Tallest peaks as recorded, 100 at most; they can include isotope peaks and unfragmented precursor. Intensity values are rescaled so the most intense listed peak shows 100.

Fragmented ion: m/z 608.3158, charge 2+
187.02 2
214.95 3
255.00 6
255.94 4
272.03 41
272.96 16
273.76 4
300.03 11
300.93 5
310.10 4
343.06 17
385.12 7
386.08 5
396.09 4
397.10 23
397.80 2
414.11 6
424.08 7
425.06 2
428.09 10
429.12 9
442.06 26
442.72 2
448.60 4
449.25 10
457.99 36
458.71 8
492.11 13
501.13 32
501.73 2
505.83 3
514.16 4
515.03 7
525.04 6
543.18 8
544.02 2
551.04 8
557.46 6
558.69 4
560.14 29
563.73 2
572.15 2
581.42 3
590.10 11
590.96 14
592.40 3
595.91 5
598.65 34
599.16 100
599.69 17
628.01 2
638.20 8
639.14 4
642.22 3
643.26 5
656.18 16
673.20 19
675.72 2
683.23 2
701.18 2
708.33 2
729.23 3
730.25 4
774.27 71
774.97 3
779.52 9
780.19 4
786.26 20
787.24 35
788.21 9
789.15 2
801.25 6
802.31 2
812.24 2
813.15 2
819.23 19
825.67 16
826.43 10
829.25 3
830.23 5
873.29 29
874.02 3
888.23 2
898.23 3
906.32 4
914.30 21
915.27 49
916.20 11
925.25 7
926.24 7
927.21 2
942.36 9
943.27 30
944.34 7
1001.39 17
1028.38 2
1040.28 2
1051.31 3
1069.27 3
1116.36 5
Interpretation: VDQVTLYSYK, confident, 99%
Modifications: none
Bond coverage: 8 of 9
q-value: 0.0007
Protein's organism: Homo sapiens
Measured neutral mass: 1214.617 Da
Order not shown by the fragments: Y9-K10
Annotated peaks: a2 (187.02); b2 (214.95); y2 (310.10); b3 (343.06); y3 (397.10); a4 (414.11); b4-H2O (424.08); y7-H2O++ (428.09); b4 (442.06); y8-H2O++ (492.11); y8++ (501.13); b5-H2O (525.04); b5 (543.18); b5 isotope (544.02); y4 (560.14); precursor-H2O++ (599.16); b6-H2O (638.20); b6 (656.18); y5 (673.20); y6 (774.27); b7-H2O (801.25); b7 (819.23); y7 (873.29); b8-H2O (888.23); b8 (906.32); y8 (1001.39); b9-H2O (1051.31); y9 (1116.36)

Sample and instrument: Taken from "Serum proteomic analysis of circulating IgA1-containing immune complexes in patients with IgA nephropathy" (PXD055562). The material is from Homo sapiens. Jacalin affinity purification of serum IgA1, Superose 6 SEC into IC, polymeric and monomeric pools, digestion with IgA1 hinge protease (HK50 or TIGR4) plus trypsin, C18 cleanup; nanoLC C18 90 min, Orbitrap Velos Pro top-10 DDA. Enzyme used for proteolysis: trypsin. The spectra were recorded on LTQ Orbitrap Velos. The fragment scans are low resolution (about ±0.5 m/z).